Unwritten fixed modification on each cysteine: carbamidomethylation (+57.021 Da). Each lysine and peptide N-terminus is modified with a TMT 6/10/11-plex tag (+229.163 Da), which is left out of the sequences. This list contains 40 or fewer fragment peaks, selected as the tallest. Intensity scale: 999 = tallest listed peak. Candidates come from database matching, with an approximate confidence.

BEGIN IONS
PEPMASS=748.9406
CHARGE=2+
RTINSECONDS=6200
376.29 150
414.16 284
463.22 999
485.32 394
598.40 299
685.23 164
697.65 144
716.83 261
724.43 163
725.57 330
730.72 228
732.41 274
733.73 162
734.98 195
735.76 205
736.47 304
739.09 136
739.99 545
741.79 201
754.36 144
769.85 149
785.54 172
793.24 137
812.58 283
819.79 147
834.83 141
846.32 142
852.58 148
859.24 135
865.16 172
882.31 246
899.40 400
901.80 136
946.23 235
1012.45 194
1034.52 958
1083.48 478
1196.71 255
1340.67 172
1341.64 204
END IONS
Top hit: AIALSSFDSK
Conf.: 0.99
Mods: only the fixed ones; Elemental formula: C62[13C]8H115N13[15N]2O20; Mass error: +1.0 ppm; Share of listed intensity explained: 58%; Bond coverage: 8 of 9; Precursor neutral mass: 1495.867 Da
Identified fragments: 376.29 is y1 | 463.22 is y2 | 725.57 is y4 | 812.58 is y5 | 899.40 is y6 | 1012.45 is y7 | 1083.48 is y8 | 1196.71 is y9 | 414.16 is b2 | 485.32 is b3 | 598.40 is b4 | 685.23 is b5 | 1034.52 is b8 | 882.31 is y6-NH3 | 754.36 is b6-H2O | 739.99 is prec-H2O++

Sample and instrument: The biological material was derived from Homo sapiens. Proteolysis: trypsin. Mass spectrometer Orbitrap Fusion, fragmentation CID. Expect fragment mass errors of up to 0.5 m/z.